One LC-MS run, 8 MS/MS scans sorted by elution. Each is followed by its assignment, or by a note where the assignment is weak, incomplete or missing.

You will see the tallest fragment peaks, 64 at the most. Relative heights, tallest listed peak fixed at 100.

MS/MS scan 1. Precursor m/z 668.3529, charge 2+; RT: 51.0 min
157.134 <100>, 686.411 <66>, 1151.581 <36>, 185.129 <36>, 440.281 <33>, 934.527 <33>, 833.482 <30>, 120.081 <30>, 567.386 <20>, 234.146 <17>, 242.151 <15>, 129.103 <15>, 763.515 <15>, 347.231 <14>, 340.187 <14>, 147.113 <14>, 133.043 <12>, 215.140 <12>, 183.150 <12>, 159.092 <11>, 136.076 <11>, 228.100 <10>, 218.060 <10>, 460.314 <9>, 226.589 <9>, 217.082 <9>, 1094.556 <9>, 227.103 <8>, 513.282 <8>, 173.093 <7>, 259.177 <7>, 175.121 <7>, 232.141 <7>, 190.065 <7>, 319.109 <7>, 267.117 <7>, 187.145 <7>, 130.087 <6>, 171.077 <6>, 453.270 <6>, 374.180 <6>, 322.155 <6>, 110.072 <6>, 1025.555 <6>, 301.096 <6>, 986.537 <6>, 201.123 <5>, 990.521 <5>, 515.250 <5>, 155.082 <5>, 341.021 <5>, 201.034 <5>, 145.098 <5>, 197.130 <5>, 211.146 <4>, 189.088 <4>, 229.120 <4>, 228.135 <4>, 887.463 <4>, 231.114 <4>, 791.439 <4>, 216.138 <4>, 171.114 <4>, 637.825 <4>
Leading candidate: ALGC(+57.02)TFPEILSK
Conf.: 99%
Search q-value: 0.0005
Peak labels:
157.134 <100> "a2", 686.411 <66> "y6", 1151.581 <36> "y10", 185.129 <36> "b2", 440.281 <33> "?", 934.527 <33> "y8", 833.482 <30> "y7", 120.081 <30> "Imm-F", 567.386 <20> "?", 234.146 <17> "y2", 242.151 <15> "b3", 129.103 <15> "y1-H2O", 763.515 <15> "?", 347.231 <14> "y3", 340.187 <14> "internal PEI", 147.113 <14> "y1", 133.043 <12> "Imm-C(cam)", 215.140 <12> "?", 183.150 <12> "?", 159.092 <11> "?", 136.076 <11> "?", 228.100 <10> "?", 218.060 <10> "internal GC(+57.02)", 460.314 <9> "y4", 226.589 <9> "?", 217.082 <9> "?", 1094.556 <9> "y9", 227.103 <8> "internal PE", 513.282 <8> "?", 173.093 <7> "?", 259.177 <7> "?", 175.121 <7> "?", 232.141 <7> "?", 190.065 <7> "internal GC(+57.02)-CO", 319.109 <7> "internal GC(+57.02)T", 267.117 <7> "?", 187.145 <7> "?", 130.087 <6> "y1-NH3", 171.077 <6> "?", 453.270 <6> "internal PEIL", 374.180 <6> "?", 322.155 <6> "?", 110.072 <6> "?", 1025.555 <6> "?", 301.096 <6> "internal GC(+57.02)T-H2O", 986.537 <6> "?", 201.123 <5> "internal LS", 990.521 <5> "?", 515.250 <5> "?", 155.082 <5> "?", 341.021 <5> "?", 201.034 <5> "?", 145.098 <5> "?", 197.130 <5> "?", 211.146 <4> "?", 189.088 <4> "?", 229.120 <4> "?", 228.135 <4> "?", 887.463 <4> "?", 231.114 <4> "?", 791.439 <4> "?", 216.138 <4> "y2-H2O", 171.114 <4> "internal LG", 637.825 <4> "?"

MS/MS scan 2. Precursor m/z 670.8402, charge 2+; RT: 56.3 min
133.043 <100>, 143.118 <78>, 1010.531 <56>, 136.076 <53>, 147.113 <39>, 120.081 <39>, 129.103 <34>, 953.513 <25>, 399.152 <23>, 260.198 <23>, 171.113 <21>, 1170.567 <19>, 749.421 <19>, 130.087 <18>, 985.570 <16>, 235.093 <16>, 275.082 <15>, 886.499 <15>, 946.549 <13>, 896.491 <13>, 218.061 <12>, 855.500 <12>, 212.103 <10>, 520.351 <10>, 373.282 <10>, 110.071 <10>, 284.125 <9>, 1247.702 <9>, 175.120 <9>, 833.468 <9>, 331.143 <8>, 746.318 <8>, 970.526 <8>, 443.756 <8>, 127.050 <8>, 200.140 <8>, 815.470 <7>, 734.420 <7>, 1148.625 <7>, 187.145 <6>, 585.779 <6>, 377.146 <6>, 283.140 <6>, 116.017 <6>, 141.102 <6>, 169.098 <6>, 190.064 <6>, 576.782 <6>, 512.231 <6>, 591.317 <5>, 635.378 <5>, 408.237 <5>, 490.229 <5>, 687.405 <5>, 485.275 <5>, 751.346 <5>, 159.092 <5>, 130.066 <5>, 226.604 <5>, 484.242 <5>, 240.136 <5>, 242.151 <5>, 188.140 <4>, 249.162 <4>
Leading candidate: GLC(+57.02)GGFNN(+0.98)FIIK
Conf.: 95%
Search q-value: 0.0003
Peak labels:
133.043 <100> "Imm-C(cam)", 143.118 <78> "a2", 1010.531 <56> "y9", 136.076 <53> "?", 147.113 <39> "y1", 120.081 <39> "Imm-F", 129.103 <34> "y1-H2O", 953.513 <25> "y8", 399.152 <23> "?", 260.198 <23> "y2", 171.113 <21> "b2", 1170.567 <19> "y10", 749.421 <19> "y6", 130.087 <18> "y1-NH3", 985.570 <16> "?", 235.093 <16> "?", 275.082 <15> "internal C(+57.02)GG", 886.499 <15> "?", 946.549 <13> "?", 896.491 <13> "y7", 218.061 <12> "internal C(+57.02)G", 855.500 <12> "?", 212.103 <10> "?", 520.351 <10> "y4", 373.282 <10> "y3", 110.071 <10> "?", 284.125 <9> "?", 1247.702 <9> "?", 175.120 <9> "?", 833.468 <9> "?", 331.143 <8> "b3", 746.318 <8> "?", 970.526 <8> "?", 443.756 <8> "?", 127.050 <8> "?", 200.140 <8> "?", 815.470 <7> "?", 734.420 <7> "?", 1148.625 <7> "?", 187.145 <6> "?", 585.779 <6> "?", 377.146 <6> "internal FNN(+0.98)", 283.140 <6> "?", 116.017 <6> "?", 141.102 <6> "?", 169.098 <6> "?", 190.064 <6> "internal C(+57.02)G-CO", 576.782 <6> "?", 512.231 <6> "?", 591.317 <5> "?", 635.378 <5> "y5", 408.237 <5> "?", 490.229 <5> "internal NN(+0.98)FI", 687.405 <5> "?", 485.275 <5> "?", 751.346 <5> "?", 159.092 <5> "?", 130.066 <5> "?", 226.604 <5> "?", 484.242 <5> "?", 240.136 <5> "?", 242.151 <5> "?", 188.140 <4> "?", 249.162 <4> "?"

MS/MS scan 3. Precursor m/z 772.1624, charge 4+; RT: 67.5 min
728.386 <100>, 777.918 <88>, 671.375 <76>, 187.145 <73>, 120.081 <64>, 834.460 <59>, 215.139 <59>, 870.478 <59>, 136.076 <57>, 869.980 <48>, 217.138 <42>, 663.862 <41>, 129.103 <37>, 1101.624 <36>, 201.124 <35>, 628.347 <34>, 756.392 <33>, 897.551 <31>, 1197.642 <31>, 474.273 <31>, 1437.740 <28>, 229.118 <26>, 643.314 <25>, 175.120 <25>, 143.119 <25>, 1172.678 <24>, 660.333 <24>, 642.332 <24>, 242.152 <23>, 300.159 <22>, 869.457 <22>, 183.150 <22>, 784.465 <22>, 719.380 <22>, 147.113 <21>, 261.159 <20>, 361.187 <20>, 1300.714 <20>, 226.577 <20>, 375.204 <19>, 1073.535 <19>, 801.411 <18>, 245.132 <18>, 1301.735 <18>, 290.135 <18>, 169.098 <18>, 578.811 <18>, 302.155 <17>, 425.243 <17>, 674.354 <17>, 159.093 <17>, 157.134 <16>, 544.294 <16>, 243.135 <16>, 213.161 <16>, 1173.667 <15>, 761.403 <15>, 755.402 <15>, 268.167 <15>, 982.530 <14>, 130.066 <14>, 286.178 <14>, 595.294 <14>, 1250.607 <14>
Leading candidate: VNKVDLYEN(+0.98)GTIAIVEAVSPELGNRVER
Conf.: 60%
Lower-ranked matches: VN(+0.98)KVDLYENGTIAIVEAVSPELGNRVER [15%]
The site of the modification is ambiguous.
Peak labels (top candidate):
728.386 <100> "y13^2+", 777.918 <88> "y14^2+", 671.375 <76> "?", 187.145 <73> "?", 120.081 <64> "?", 834.460 <59> "y15^2+", 215.139 <59> "?", 870.478 <59> "y16^2+ iso1", 136.076 <57> "Imm-Y", 869.980 <48> "y16^2+", 217.138 <42> "?", 663.862 <41> "y12^2+", 129.103 <37> "?", 1101.624 <36> "?", 201.124 <35> "?", 628.347 <34> "y11^2+", 756.392 <33> "?", 897.551 <31> "?", 1197.642 <31> "?", 474.273 <31> "?", 1437.740 <28> "y13-H2O", 229.118 <26> "?", 643.314 <25> "?", 175.120 <25> "y1", 143.119 <25> "?", 1172.678 <24> "?", 660.333 <24> "?", 642.332 <24> "?", 242.152 <23> "?", 300.159 <22> "internal VEA", 869.457 <22> "?", 183.150 <22> "?", 784.465 <22> "?", 719.380 <22> "y13-H2O^2+", 147.113 <21> "?", 261.159 <20> "?", 361.187 <20> "?", 1300.714 <20> "?", 226.577 <20> "?", 375.204 <19> "?", 1073.535 <19> "?", 801.411 <18> "?", 245.132 <18> "?", 1301.735 <18> "?", 290.135 <18> "?", 169.098 <18> "?", 578.811 <18> "y10^2+", 302.155 <17> "?", 425.243 <17> "?", 674.354 <17> "b12^2+", 159.093 <17> "?", 157.134 <16> "?", 544.294 <16> "?", 243.135 <16> "?", 213.161 <16> "?", 1173.667 <15> "?", 761.403 <15> "?", 755.402 <15> "?", 268.167 <15> "internal TIA-H2O", 982.530 <14> "?", 130.066 <14> "?", 286.178 <14> "internal TIA", 595.294 <14> "?", 1250.607 <14> "?"

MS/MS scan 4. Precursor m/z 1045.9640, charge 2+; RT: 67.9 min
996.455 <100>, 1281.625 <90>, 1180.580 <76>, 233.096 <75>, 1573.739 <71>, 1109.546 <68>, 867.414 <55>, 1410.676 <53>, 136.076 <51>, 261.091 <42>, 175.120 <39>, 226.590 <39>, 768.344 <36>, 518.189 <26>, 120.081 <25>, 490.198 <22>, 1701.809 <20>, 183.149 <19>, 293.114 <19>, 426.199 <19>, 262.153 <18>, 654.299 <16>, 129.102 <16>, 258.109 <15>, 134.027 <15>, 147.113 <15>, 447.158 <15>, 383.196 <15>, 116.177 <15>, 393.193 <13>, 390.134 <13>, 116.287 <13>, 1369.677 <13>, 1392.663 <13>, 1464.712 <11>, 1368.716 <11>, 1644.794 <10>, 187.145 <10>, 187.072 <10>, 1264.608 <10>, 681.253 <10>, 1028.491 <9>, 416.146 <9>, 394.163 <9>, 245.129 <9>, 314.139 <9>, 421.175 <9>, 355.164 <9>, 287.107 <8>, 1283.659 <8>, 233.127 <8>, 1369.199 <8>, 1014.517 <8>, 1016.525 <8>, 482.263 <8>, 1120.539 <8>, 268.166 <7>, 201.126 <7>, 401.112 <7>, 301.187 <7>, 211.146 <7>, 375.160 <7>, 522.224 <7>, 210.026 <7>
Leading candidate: C(+57.02)VEGAYETAIEVNNFMSR isolated at M+1
Conf.: 90%
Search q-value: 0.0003
Peak labels:
996.455 <100> "y8", 1281.625 <90> "y11", 1180.580 <76> "y10", 233.096 <75> "?", 1573.739 <71> "y13", 1109.546 <68> "y9", 867.414 <55> "y7", 1410.676 <53> "y12", 136.076 <51> "Imm-Y", 261.091 <42> "?", 175.120 <39> "y1", 226.590 <39> "?", 768.344 <36> "y6", 518.189 <26> "?", 120.081 <25> "Imm-F", 490.198 <22> "?", 1701.809 <20> "y15", 183.149 <19> "?", 293.114 <19> "internal YE", 426.199 <19> "?", 262.153 <18> "y2", 654.299 <16> "y5", 129.102 <16> "?", 258.109 <15> "internal EGA", 134.027 <15> "?", 147.113 <15> "?", 447.158 <15> "?", 383.196 <15> "?", 116.177 <15> "?", 393.193 <13> "y3", 390.134 <13> "?", 116.287 <13> "?", 1369.677 <13> "?", 1392.663 <13> "y12-H2O", 1464.712 <11> "?", 1368.716 <11> "?", 1644.794 <10> "y14", 187.145 <10> "?", 187.072 <10> "internal EG", 1264.608 <10> "y11-NH3", 681.253 <10> "?", 1028.491 <9> "?", 416.146 <9> "?", 394.163 <9> "internal YET", 245.129 <9> "y2-NH3", 314.139 <9> "?", 421.175 <9> "internal EGAY", 355.164 <9> "?", 287.107 <8> "?", 1283.659 <8> "?", 233.127 <8> "?", 1369.199 <8> "?", 1014.517 <8> "?", 1016.525 <8> "?", 482.263 <8> "?", 1120.539 <8> "?", 268.166 <7> "?", 201.126 <7> "?", 401.112 <7> "?", 301.187 <7> "?", 211.146 <7> "?", 375.160 <7> "?", 522.224 <7> "?", 210.026 <7> "?"

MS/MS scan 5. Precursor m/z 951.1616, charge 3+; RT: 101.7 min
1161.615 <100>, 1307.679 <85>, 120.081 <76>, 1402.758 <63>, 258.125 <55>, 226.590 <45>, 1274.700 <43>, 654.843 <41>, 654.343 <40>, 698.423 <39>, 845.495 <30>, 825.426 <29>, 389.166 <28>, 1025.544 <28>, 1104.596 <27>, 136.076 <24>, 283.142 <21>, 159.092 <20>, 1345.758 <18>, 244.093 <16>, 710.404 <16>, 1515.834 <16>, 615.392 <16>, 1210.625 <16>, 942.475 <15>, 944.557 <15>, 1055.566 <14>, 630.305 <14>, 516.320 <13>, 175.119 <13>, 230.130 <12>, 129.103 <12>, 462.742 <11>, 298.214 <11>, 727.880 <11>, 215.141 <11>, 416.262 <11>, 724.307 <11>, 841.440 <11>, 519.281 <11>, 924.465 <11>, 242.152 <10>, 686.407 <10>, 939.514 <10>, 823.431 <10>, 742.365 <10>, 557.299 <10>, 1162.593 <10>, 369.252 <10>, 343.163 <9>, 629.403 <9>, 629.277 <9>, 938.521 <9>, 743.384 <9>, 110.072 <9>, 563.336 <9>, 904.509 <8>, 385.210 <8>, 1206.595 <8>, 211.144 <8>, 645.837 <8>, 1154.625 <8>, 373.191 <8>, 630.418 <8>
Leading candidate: (+27.99)-IKDEDIVTLVDQFPGQSIDFFGALR
Conf.: 85%
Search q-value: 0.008
Peak labels:
1161.615 <100> "?", 1307.679 <85> "y12", 120.081 <76> "Imm-F", 1402.758 <63> "?", 258.125 <55> "?", 226.590 <45> "?", 1274.700 <43> "?", 654.843 <41> "y12^2+ iso1", 654.343 <40> "y12^2+", 698.423 <39> "?", 845.495 <30> "?", 825.426 <29> "y7", 389.166 <28> "?", 1025.544 <28> "y9", 1104.596 <27> "?", 136.076 <24> "?", 283.142 <21> "internal PGQ", 159.092 <20> "?", 1345.758 <18> "?", 244.093 <16> "?", 710.404 <16> "y6", 1515.834 <16> "?", 615.392 <16> "?", 1210.625 <16> "y11", 942.475 <15> "b8", 944.557 <15> "?", 1055.566 <14> "b9", 630.305 <14> "?", 516.320 <13> "?", 175.119 <13> "y1", 230.130 <12> "?", 129.103 <12> "?", 462.742 <11> "b8-H2O^2+", 298.214 <11> "?", 727.880 <11> "y13^2+", 215.141 <11> "?", 416.262 <11> "y4", 724.307 <11> "?", 841.440 <11> "b7", 519.281 <11> "b9-H2O^2+", 924.465 <11> "b8-H2O", 242.152 <10> "internal GAL", 686.407 <10> "?", 939.514 <10> "?", 823.431 <10> "b7-H2O", 742.365 <10> "b6", 557.299 <10> "?", 1162.593 <10> "?", 369.252 <10> "?", 343.163 <9> "internal VDQ", 629.403 <9> "?", 629.277 <9> "b5", 938.521 <9> "y8", 743.384 <9> "?", 110.072 <9> "?", 563.336 <9> "y5", 904.509 <8> "?", 385.210 <8> "b3", 1206.595 <8> "?", 211.144 <8> "?", 645.837 <8> "y12-NH3^2+", 1154.625 <8> "b10", 373.191 <8> "internal QFP", 630.418 <8> "?"

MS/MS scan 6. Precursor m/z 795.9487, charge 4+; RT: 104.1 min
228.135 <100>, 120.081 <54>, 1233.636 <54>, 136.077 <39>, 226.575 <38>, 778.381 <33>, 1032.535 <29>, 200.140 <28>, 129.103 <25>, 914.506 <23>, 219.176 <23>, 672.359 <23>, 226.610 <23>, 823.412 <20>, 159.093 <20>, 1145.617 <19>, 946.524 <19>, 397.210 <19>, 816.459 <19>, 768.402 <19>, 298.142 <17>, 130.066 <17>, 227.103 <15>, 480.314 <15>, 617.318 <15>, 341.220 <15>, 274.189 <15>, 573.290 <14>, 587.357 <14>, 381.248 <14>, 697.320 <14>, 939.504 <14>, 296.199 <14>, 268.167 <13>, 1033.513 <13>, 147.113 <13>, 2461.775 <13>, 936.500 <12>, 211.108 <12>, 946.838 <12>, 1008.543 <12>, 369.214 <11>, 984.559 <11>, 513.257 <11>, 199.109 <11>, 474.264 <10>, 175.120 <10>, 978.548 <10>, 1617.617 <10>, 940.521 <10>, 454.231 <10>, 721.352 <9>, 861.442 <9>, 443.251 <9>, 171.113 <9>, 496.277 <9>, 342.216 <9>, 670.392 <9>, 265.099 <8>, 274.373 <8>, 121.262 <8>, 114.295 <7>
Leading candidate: INIVTEIVKEFELVYNKLTDTQLAEVR isolated at M+3
Conf.: 90%
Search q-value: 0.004
Organism: Arabidopsis thaliana
Peak labels:
228.135 <100> "b2", 120.081 <54> "Imm-F", 1233.636 <54> "?", 136.077 <39> "Imm-Y", 226.575 <38> "?", 778.381 <33> "?", 1032.535 <29> "y9", 200.140 <28> "a2", 129.103 <25> "?", 914.506 <23> "?", 219.176 <23> "?", 672.359 <23> "?", 226.610 <23> "?", 823.412 <20> "?", 159.093 <20> "?", 1145.617 <19> "y10", 946.524 <19> "y16^2+", 397.210 <19> "?", 816.459 <19> "y7", 768.402 <19> "?", 298.142 <17> "?", 130.066 <17> "?", 227.103 <15> "?", 480.314 <15> "?", 617.318 <15> "?", 341.220 <15> "b3", 274.189 <15> "y2", 573.290 <14> "?", 587.357 <14> "y5", 381.248 <14> "?", 697.320 <14> "?", 939.504 <14> "?", 296.199 <14> "?", 268.167 <13> "?", 1033.513 <13> "?", 147.113 <13> "?", 2461.775 <13> "?", 936.500 <12> "?", 211.108 <12> "b2-NH3", 946.838 <12> "?", 1008.543 <12> "b17-NH3^2+", 369.214 <11> "?", 984.559 <11> "?", 513.257 <11> "?", 199.109 <11> "?", 474.264 <10> "y4", 175.120 <10> "y1", 978.548 <10> "?", 1617.617 <10> "?", 940.521 <10> "?", 454.231 <10> "?", 721.352 <9> "?", 861.442 <9> "?", 443.251 <9> "internal IVTE", 171.113 <9> "?", 496.277 <9> "?", 342.216 <9> "?", 670.392 <9> "?", 265.099 <8> "?", 274.373 <8> "?", 121.262 <8> "?", 114.295 <7> "?"

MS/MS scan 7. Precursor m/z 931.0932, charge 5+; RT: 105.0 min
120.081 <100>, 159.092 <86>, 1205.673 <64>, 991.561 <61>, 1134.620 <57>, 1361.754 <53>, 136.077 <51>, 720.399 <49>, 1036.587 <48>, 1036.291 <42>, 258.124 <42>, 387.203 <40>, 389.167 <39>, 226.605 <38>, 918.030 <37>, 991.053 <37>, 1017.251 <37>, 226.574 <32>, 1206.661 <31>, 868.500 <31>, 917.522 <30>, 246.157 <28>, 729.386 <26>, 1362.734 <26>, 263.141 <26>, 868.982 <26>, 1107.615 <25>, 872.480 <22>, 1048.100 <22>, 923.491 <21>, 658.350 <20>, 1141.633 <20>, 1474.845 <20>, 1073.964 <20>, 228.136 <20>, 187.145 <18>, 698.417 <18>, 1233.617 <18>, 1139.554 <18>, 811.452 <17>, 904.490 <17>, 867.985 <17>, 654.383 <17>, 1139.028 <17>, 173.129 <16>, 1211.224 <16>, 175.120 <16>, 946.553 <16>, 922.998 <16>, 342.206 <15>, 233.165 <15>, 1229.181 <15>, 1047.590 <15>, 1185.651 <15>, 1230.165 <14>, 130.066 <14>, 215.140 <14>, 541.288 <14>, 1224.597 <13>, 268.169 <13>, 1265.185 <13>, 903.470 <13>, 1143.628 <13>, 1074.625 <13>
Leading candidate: IGIINVPEWYDAGKEQYFASSSTLFVIEFILFHYVEIRR isolated at M+1
Conf.: 50%
Lower-ranked matches: IGIIN(+0.98)VPEWYDAGKEQYFASSSTLFVIEFILFHYVEIRR [5%]
Either deamidation, or the instrument picked a heavier isotope.
Peak labels (top candidate):
120.081 <100> "Imm-F", 159.092 <86> "Imm-W", 1205.673 <64> "?", 991.561 <61> "y15^2+ iso1", 1134.620 <57> "?", 1361.754 <53> "?", 136.077 <51> "Imm-Y", 720.399 <49> "?", 1036.587 <48> "?", 1036.291 <42> "?", 258.124 <42> "?", 387.203 <40> "?", 389.167 <39> "?", 226.605 <38> "?", 918.030 <37> "y14^2+ iso1", 991.053 <37> "y15^2+", 1017.251 <37> "?", 226.574 <32> "?", 1206.661 <31> "?", 868.500 <31> "?", 917.522 <30> "y14^2+", 246.157 <28> "?", 729.386 <26> "?", 1362.734 <26> "?", 263.141 <26> "?", 868.982 <26> "?", 1107.615 <25> "?", 872.480 <22> "?", 1048.100 <22> "y16^2+ iso1", 923.491 <21> "?", 658.350 <20> "?", 1141.633 <20> "y18^2+", 1474.845 <20> "y11-H2O", 1073.964 <20> "?", 228.136 <20> "?", 187.145 <18> "?", 698.417 <18> "?", 1233.617 <18> "?", 1139.554 <18> "?", 811.452 <17> "y12^2+", 904.490 <17> "?", 867.985 <17> "y13^2+", 654.383 <17> "?", 1139.028 <17> "?", 173.129 <16> "?", 1211.224 <16> "?", 175.120 <16> "y1", 946.553 <16> "?", 922.998 <16> "?", 342.206 <15> "?", 233.165 <15> "?", 1229.181 <15> "?", 1047.590 <15> "y16^2+", 1185.651 <15> "b10", 1230.165 <14> "?", 130.066 <14> "?", 215.140 <14> "?", 541.288 <14> "?", 1224.597 <13> "?", 268.169 <13> "?", 1265.185 <13> "?", 903.470 <13> "?", 1143.628 <13> "?", 1074.625 <13> "?"

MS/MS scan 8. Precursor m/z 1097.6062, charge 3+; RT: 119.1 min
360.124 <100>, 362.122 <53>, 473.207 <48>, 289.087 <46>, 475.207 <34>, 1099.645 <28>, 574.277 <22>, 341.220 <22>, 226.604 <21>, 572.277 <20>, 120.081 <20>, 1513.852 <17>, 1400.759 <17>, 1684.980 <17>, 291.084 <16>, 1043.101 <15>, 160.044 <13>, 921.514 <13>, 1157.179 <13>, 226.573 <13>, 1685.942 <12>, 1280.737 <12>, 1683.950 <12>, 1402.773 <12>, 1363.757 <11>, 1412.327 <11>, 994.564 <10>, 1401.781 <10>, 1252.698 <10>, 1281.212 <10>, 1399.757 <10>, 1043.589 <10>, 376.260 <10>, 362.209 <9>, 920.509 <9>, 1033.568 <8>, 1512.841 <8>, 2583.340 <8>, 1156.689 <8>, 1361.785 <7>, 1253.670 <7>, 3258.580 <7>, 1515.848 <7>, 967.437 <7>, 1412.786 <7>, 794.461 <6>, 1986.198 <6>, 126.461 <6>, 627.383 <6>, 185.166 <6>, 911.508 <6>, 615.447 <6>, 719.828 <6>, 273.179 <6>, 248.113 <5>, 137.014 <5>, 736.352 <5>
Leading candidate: (+27.99)-MEALVYTFLLVSTLGIIFFAIFFREPPK
Conf.: 40%
Peak labels:
360.124 <100> "b3", 362.122 <53> "?", 473.207 <48> "b4", 289.087 <46> "b2", 475.207 <34> "?", 1099.645 <28> "?", 574.277 <22> "?", 341.220 <22> "y3", 226.604 <21> "?", 572.277 <20> "b5", 120.081 <20> "Imm-F", 1513.852 <17> "?", 1400.759 <17> "?", 1684.980 <17> "?", 291.084 <16> "?", 1043.101 <15> "?", 160.044 <13> "b1", 921.514 <13> "?", 1157.179 <13> "?", 226.573 <13> "?", 1685.942 <12> "?", 1280.737 <12> "?", 1683.950 <12> "?", 1402.773 <12> "b24-NH3^2+", 1363.757 <11> "?", 1412.327 <11> "?", 994.564 <10> "?", 1401.781 <10> "?", 1252.698 <10> "?", 1281.212 <10> "?", 1399.757 <10> "?", 1043.589 <10> "?", 376.260 <10> "?", 362.209 <9> "internal TFL", 920.509 <9> "y7", 1033.568 <8> "?", 1512.841 <8> "?", 2583.340 <8> "?", 1156.689 <8> "?", 1361.785 <7> "?", 1253.670 <7> "?", 3258.580 <7> "?", 1515.848 <7> "?", 967.437 <7> "?", 1412.786 <7> "?", 794.461 <6> "?", 1986.198 <6> "?", 126.461 <6> "?", 627.383 <6> "?", 185.166 <6> "?", 911.508 <6> "?", 615.447 <6> "?", 719.828 <6> "?", 273.179 <6> "?", 248.113 <5> "?", 137.014 <5> "?", 736.352 <5> "?"

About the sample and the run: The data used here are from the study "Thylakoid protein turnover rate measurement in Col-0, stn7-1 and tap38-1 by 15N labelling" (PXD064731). Sample organism: Arabidopsis thaliana. The sample: strain: Col-0; genotype: wild type; treatment: 15N metabolic labelling. Proteins were proteolysed with trypsin. Mass spectrometer Orbitrap Exploris 240, fragmentation HCD.